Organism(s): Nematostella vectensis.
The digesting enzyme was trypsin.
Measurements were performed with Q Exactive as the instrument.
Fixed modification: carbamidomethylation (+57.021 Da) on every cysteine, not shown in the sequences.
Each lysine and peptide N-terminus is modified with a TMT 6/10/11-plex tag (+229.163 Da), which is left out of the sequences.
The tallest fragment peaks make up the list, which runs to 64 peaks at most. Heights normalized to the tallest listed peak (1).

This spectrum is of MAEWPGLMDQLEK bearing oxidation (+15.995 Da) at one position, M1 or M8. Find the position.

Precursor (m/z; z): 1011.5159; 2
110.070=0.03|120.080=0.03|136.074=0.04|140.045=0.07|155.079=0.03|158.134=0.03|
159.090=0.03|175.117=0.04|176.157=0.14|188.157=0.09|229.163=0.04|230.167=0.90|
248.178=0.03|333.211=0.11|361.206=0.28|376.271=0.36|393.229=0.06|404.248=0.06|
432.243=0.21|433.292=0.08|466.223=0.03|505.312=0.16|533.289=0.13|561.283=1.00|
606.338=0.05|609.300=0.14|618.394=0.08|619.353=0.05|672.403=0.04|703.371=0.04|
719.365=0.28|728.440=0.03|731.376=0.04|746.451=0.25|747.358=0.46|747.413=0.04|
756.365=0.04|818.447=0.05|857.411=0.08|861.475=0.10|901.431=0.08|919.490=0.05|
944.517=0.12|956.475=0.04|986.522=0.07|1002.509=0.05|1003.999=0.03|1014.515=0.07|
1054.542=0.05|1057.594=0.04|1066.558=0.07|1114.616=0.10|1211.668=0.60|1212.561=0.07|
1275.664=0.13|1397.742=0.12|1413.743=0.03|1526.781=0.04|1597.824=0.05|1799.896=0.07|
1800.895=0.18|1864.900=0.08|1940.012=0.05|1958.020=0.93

Fits M8, not M1: b1 at 361.206, b3 at 561.283 and b4 at 747.358. So it is M8: MAEWPGLM(ox)DQLEK.

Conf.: 99%
What each peak is:
internal PG: 155.079
imm(W): 159.090
intact tag: 230.167
a1: 333.211
b1: 361.206
y1: 376.271
a2: 404.248
b2: 432.243
y2: 505.312
a3: 533.289
b3: 561.283
y3: 618.394
a4: 719.365
y4-H2O: 728.440
y10++: 731.376
y4: 746.451
b4: 747.358
y5: 861.475
b6: 901.431
y6-CH4SO: 944.517
a7: 986.522
precursor-H2O++: 1002.509
b7: 1014.515
y7-CH4SO: 1057.594
y8-CH4SO: 1114.616
y9-CH4SO: 1211.668
y9: 1275.664
y10-CH4SO: 1397.742
y11-CH4SO: 1526.781
y12-CH4SO: 1597.824